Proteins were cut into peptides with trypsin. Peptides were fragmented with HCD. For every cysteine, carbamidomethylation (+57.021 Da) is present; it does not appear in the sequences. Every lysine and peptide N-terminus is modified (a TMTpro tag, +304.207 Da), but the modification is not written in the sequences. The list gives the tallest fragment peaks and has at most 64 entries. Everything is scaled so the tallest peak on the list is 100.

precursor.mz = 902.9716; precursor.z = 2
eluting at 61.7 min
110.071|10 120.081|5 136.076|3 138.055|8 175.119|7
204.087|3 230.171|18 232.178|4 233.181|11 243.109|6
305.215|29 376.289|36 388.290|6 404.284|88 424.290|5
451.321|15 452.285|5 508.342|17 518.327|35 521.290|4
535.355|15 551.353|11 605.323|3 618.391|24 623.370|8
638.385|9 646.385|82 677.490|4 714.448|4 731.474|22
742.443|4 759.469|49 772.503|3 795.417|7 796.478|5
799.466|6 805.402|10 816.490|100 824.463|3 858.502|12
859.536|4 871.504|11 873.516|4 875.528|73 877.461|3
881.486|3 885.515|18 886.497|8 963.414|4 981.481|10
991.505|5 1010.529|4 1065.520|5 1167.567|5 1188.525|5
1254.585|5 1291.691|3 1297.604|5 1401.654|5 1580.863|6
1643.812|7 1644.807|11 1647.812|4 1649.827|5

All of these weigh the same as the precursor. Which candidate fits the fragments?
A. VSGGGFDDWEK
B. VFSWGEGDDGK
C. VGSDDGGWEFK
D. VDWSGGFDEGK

VFSWGEGDDGK, listed as B. Matched b and y fragment ions: 4 for A, 15 for B, 3 for C and 5 for D.

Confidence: secure
Fragment ions: 120.08 is Imm-F | 305.22 is cleaved tag | 376.29 is a1 | 404.28 is b1 | 451.32 is y1 | 508.34 is y2 | 551.35 is b2 | 623.37 is y3 | 638.39 is b3 | 795.42 is y5 | 824.46 is b4 | 881.49 is b5 | 981.48 is y7 | 1010.53 is b6 | 1167.57 is y8 | 1254.59 is y9 | 1297.60 is b9 | 1401.65 is y10